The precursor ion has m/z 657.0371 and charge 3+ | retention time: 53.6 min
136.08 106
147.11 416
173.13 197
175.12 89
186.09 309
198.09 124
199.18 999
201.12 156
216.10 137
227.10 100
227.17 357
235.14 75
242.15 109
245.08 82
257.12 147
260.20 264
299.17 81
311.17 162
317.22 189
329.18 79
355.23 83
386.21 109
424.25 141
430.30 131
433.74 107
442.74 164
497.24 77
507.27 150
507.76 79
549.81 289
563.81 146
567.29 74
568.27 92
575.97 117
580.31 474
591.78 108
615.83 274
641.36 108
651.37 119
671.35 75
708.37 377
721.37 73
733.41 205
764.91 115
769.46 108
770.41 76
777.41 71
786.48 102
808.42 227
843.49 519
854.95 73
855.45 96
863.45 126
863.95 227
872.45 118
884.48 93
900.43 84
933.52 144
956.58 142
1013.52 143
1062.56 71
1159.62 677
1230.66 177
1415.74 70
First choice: LLREEKDELGEQVLGLK (99%)
Modified residues: none
Elemental formula: C86H149N23O29
Matched intensity: 41%
Backbone bonds with an ion: 11 of 16
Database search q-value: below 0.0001
Protein: E3 ubiquitin-protein ligase BRE1B (RNF40, O75150)
Residues: 802-818
Protein's organism: Homo sapiens
Residues whose order the peaks leave open: R3-E5, E11-V13
Ion assignments: a2 at 199.18; y8 at 843.49; y1 at 147.11; b2 at 227.17; y2 at 260.20; y3 at 317.22; b7++ at 442.74; b8++ at 507.27; b9++ at 563.81; b8 at 1013.52; y9 at 956.58; y4 at 430.30; y15-NH3++ at 863.45; prec-NH3+++ at 651.37; b5 at 641.36; b6 at 769.46; b7-H2O++ at 433.74; y7 at 786.48; b15++ at 855.45; b7 at 884.48; internal DE at 245.08; b13++ at 770.41

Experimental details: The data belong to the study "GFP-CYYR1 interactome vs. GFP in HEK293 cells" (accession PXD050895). This one is from Homo sapiens. The study asks which proteins interact with the previously uncharacterised protein CYYR1. HEK293 cells were transfected with GFP-CYYR1 or GFP alone, and lysates were purified on GFP-Trap resin and compared by label-free quantitative proteomics, with five biological replicates per condition. GFP-Trap pull-down from transfected HEK293 lysates, on-bead trypsin/LysC digestion, C18 StageTip desalting; nanoLC (50 cm C18, 91 min gradient) on Q Exactive HF-X, data-dependent top-20 HCD, label-free quantification. Digestion: trypsin. Instrument: Q Exactive HF-X; fragmentation: HCD.